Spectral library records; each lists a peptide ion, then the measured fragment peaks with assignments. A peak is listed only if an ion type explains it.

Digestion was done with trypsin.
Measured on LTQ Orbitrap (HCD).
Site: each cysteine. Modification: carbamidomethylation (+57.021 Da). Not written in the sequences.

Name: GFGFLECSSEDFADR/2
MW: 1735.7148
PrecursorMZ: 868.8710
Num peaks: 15
120.081 95 imm F
175.119 32 y(1)
177.102 37 a(2)
205.097 48 b(2)
243.133 19 LE internal
261.160 15 FL internal
262.120 58 b(3)
318.181 17 GFL internal
508.247 16 y(4)
839.342 20 y(7)
926.391 52 y(8)
1086.419 100 y(9)
1197.451 31 y(10)-H2O
1215.442 97 y(10)
1328.531 69 y(11)
Match confidence: 0.99

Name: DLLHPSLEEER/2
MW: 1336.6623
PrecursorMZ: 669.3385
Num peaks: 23
175.119 13 y(1)
201.124 13 a(2)
223.156 5 LH-CO internal
229.118 14 b(2)
235.120 7 HP internal
251.151 7 LH internal
304.162 38 y(2)
342.203 2 b(3)
430.210 6 y(7)^2+
451.266 11 a(4)
479.262 19 b(4)
489.734 8 y(8)-H2O^2+
498.740 17 y(8)^2+
660.335 2 prec-H2O^2+
762.361 7 y(6)
841.410 5 y(7)-H2O
842.394 4 y(7)-NH3
859.416 100 y(7)
905.483 3 b(8)
996.479 12 y(8)
1016.511 2 b(9)-H2O
1034.519 10 b(9)
1109.568 2 y(9)
Match confidence: 0.99

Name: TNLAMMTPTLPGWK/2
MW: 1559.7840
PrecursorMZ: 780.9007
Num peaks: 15
129.102 10 y(1)-H2O
130.086 6 y(1)-NH3
147.113 15 y(1)
159.092 8 imm W
198.087 5 b(2)-H2O
199.071 6 b(2)-NH3
216.098 65 b(2)
299.173 10 NLA internal
333.195 5 y(2)
341.160 9 PGW internal
413.241 4 TPTL internal
487.266 100 y(4)
600.357 6 y(5)
798.449 27 y(7)
899.495 25 y(8)
Match confidence: 0.99

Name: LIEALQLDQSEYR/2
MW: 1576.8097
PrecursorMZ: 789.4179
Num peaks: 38
136.076 9 imm Y
157.134 17 AL-CO internal
173.093 5 EA-CO internal
175.119 19 y(1)
185.128 19 AL internal
199.072 4 SE-H2O internal
199.180 100 a(2)
201.087 14 EA internal
201.123 8 LD-CO internal
215.139 8 IE-CO internal
217.083 4 SE internal
225.124 3 IE-H2O internal
227.175 60 b(2)
229.118 4 LD internal
242.150 29 LQ internal
243.133 16 IE internal
244.093 8 DQ internal
296.160 5 IEA-H2O internal
314.173 24 IEA internal
338.180 17 y(2)
356.218 32 b(3)
399.262 7 a(4)
427.255 43 b(4)
442.228 4 EALQ internal
467.222 6 y(3)
554.256 12 y(4)
682.316 32 y(5)
780.323 4 y(6)-NH3
797.343 53 y(6)
910.426 73 y(7)
1020.476 12 y(8)-H2O
1021.465 22 y(8)-NH3
1038.485 88 y(8)
1151.569 53 y(9)
1205.583 4 y(10)-NH3
1222.607 44 y(10)
1334.632 8 y(11)-NH3
1351.651 62 y(11)
Match confidence: 0.99

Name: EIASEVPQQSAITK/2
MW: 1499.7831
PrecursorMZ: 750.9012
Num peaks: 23
129.102 10 y(1)-H2O
147.112 10 y(1)
197.129 12 VP internal
215.139 53 a(2)
225.125 8 b(2)-H2O
243.134 26 b(2)
248.160 11 y(2)
270.108 10 ASE-H2O internal
288.118 7 ASE internal
296.163 15 b(3)-H2O
314.171 6 b(3)
354.176 13 PQQ internal
383.194 13 b(4)-H2O
436.745 9 y(8)^2+
512.245 17 PQQSA internal
625.330 13 PQQSAI internal
647.364 8 y(6)
726.375 7 b(7)
854.473 13 y(8)-H2O
855.454 42 y(8)-NH3
872.482 100 y(8)
971.559 13 y(9)
1258.659 17 y(12)
Match confidence: 0.99